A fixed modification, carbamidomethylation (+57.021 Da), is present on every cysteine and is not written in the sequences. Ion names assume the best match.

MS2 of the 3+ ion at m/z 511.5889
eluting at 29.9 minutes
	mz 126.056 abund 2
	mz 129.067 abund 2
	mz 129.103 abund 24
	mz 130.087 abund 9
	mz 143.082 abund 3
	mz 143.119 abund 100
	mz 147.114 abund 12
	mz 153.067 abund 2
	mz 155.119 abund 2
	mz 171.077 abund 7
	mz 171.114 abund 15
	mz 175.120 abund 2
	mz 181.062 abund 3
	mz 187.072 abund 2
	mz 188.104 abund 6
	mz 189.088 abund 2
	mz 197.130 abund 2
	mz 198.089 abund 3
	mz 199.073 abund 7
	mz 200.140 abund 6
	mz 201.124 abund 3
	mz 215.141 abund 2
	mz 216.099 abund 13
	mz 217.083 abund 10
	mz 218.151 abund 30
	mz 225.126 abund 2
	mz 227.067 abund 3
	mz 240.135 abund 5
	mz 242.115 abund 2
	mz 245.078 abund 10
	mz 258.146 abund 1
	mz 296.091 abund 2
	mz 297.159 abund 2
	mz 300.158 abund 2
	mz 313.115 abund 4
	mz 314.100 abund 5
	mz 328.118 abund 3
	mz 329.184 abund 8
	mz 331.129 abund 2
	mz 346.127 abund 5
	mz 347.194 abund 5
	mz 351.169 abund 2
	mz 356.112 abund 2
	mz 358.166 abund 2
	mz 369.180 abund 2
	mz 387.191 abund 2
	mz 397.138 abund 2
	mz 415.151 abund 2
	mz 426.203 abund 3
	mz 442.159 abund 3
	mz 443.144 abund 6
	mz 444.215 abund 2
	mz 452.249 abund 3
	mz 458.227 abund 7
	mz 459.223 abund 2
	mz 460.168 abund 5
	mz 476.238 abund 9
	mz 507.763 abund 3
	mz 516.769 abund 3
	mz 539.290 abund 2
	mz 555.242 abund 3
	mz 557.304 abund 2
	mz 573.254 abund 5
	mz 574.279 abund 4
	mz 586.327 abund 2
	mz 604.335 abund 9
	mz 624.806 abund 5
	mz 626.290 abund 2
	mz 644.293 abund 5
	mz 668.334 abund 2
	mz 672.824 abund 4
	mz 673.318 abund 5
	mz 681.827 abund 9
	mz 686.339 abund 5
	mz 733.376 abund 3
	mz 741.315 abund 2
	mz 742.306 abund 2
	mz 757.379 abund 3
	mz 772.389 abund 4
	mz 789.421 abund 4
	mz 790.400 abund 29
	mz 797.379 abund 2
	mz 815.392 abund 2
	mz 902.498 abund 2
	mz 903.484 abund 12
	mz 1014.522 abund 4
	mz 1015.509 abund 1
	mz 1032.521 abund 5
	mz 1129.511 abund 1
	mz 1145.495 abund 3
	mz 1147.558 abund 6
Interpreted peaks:
y1+ 147.114
y2+ 218.151
y3+ 347.194
y4+ 476.238
y5+ 604.335
y6+ 733.376
y7+ 790.400
y8+ 903.484
y8++ 452.249
y9+ 1032.521
y9++ 516.769
y10+ 1147.558
y10++ 574.279
y11++ 624.806
y12++ 681.827
b2+ 171.114
y1-H2O+ 129.103
y1-NH3+ 130.087
y2-H2O+ 200.140
y2-NH3+ 201.124
y3-H2O+ 329.184
y4-H2O+ 458.227
y5-H2O+ 586.327
y7-H2O+ 772.389
y7-NH3++ 387.191
y9-H2O+ 1014.522
y9-NH3+ 1015.509
y9-H2O++ 507.763
y12-H2O++ 672.824
y12-NH3++ 673.318
b4-NH3+ 369.180
a2+ 143.119
int(GQ[+0.9840]) 187.072
int(NT-CO) 188.104
int(TD-CO) 189.088
int(NT-H2O) 198.089
int(TD-H2O) 199.073
int(NT) 216.099
int(TD) 217.083
int(DE-H2O) 227.067
int(DE) 245.078
int(Q[+0.9840]K) 258.146
int(ELG) 300.158
int(NTD-H2O) 313.115
int(TDE-H2O) 328.118
int(NTD) 331.129
int(TDE) 346.127
int(DEL) 358.166
int(NTDE) 460.168
ID: GLNTDELGQ[+0.9840]KEEAK
Confidence in the match: 0.99
Modified residues: deamidation on Q9
Elemental formula: C63H105N17O27
Monoisotopic mass: 1531.7366 Da
Precursor error: +5.4 ppm
Bond coverage: 12 of 13
Observed mass: 1531.745 Da
Order taken from the database: G1-L2

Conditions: Species of origin: Homo sapiens. The protease used was trypsin. Fragmentation used: HCD.